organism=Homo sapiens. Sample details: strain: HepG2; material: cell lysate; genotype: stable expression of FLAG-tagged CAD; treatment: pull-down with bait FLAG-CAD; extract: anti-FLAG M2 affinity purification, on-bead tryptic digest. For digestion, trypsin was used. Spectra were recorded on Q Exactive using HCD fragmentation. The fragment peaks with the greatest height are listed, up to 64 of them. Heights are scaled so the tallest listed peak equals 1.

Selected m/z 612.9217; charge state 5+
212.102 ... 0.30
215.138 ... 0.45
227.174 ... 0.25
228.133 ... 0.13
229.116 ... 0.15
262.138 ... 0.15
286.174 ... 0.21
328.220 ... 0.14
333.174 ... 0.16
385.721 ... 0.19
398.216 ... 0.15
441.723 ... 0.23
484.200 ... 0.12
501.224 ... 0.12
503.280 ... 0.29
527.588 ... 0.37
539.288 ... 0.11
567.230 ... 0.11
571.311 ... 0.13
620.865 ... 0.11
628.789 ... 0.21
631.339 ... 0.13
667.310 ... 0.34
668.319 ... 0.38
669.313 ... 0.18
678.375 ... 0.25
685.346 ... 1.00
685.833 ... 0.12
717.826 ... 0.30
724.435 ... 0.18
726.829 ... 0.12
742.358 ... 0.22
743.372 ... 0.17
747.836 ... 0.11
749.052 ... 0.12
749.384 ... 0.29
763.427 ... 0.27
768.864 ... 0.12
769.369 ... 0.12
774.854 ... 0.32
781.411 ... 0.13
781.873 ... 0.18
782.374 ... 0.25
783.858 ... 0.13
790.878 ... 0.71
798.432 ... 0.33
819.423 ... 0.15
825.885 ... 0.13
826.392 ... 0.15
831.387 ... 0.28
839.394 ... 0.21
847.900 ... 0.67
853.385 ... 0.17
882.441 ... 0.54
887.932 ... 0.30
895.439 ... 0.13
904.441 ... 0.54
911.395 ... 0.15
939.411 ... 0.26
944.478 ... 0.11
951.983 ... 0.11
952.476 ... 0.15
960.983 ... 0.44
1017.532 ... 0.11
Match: not identified
Neutral mass: 3059.572 Da